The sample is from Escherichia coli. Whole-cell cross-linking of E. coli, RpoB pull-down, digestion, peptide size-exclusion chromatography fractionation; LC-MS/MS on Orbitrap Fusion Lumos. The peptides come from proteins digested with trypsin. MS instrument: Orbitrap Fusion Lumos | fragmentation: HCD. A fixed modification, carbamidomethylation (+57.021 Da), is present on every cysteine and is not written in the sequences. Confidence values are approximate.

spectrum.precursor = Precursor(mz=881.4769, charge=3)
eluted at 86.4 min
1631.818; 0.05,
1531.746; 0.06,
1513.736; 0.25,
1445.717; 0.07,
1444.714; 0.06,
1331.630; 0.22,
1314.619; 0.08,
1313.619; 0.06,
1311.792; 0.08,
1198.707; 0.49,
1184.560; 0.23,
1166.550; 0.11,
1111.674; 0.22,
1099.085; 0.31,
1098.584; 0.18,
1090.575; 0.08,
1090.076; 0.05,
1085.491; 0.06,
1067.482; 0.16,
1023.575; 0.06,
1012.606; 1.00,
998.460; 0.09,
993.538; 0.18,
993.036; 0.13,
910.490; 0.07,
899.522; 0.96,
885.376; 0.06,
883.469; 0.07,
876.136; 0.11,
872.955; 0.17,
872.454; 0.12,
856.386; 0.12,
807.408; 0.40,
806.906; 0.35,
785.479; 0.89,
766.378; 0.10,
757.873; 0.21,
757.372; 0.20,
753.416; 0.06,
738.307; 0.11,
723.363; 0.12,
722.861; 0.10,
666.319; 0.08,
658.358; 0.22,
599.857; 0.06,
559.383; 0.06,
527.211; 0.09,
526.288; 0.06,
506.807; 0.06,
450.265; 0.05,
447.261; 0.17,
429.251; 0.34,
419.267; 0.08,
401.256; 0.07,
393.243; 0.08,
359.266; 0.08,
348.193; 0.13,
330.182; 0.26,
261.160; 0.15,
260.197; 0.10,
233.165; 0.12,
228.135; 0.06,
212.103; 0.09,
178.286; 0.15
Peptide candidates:
  LFSVPNPGAADDFLSVINPESLVIK (prob. 99%)
Formula: C122H192N28O37; Matched intensity: 73%; Protein: Glutamine--tRNA ligase (glnS, Q8X9H8); Measured neutral mass: 2641.409 Da
Annotated peaks:
| m/z | ion |
|---|---|
| 212.103 | internal PN |
| 228.135 | internal IN |
| 233.165 | a2 |
| 260.197 | y2 |
| 261.160 | b2 |
| 330.182 | b3-H2O |
| 348.193 | b3 |
| 359.266 | y3 |
| 393.243 | y7²⁺ |
| 419.267 | a4 |
| 429.251 | b4-H2O |
| 447.261 | b4 |
| 450.265 | y8²⁺ |
| 506.807 | y9²⁺ |
| 526.288 | internal PESLV |
| 527.211 | internal PGAADD |
| 559.383 | y5 |
| 599.857 | y11²⁺ |
| 658.358 | b6 |
| 785.479 | y7 |
| 883.469 | b9 |
| 899.522 | y8 |
| 993.036 | y19²⁺ |
| 993.538 | y19²⁺+i |
| 1012.606 | y9 |
| 1090.076 | y21-NH3²⁺ |
| 1090.575 | y21-NH3²⁺+i |
| 1098.584 | y21²⁺ |
| 1099.085 | y21²⁺+i |
| 1111.674 | y10 |
| 1166.550 | b12-H2O |
| 1184.560 | b12 |
| 1198.707 | y11 |
| 1311.792 | y12 |
| 1313.619 | b13-H2O |
| 1314.619 | b13-H2O+i |
| 1331.630 | b13 |
| 1444.714 | b14 |
| 1445.717 | b14+i |
| 1513.736 | b15-H2O |
| 1531.746 | b15 |